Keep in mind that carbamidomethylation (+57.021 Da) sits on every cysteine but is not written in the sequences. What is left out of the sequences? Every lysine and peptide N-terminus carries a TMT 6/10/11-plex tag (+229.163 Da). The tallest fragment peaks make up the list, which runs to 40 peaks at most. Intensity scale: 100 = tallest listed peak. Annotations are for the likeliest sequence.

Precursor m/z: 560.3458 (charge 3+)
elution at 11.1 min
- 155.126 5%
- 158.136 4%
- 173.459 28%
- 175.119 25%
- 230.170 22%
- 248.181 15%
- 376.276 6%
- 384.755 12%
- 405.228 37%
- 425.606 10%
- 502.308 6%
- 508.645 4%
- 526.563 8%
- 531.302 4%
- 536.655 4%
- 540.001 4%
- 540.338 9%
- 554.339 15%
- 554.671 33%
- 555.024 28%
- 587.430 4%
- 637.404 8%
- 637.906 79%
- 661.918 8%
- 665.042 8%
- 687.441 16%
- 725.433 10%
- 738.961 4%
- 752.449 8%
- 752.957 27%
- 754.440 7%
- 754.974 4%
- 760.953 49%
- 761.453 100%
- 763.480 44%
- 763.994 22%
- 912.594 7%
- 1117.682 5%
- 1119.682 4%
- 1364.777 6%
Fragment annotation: y1 175.119; cleaved tag 230.170; y3 405.228; parent-H2O 3+ 554.339; parent-NH3 3+ 554.671; b1 587.430; b5 2+ 637.906; b6 2+ 687.441; b7 2+ 752.957
Peptide: KKQSDVMR
ID confidence: 95%
Elemental formula: C64[13C]12H134N17[15N]3O19S
Calculated mass: 1678.0168 Da
Precursor mass error: -0.8 ppm
Matched intensity: 37%
Neutral mass: 1678.016 Da
Residues the ladder does not order: K2-D5

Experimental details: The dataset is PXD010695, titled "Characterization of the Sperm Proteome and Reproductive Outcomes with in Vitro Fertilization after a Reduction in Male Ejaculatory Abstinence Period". Organism: Homo sapiens. The sample: material: sperm from semen; clinical group: normal. Enzymatic digestion was performed using trypsin. Acquired on Orbitrap Fusion with HCD.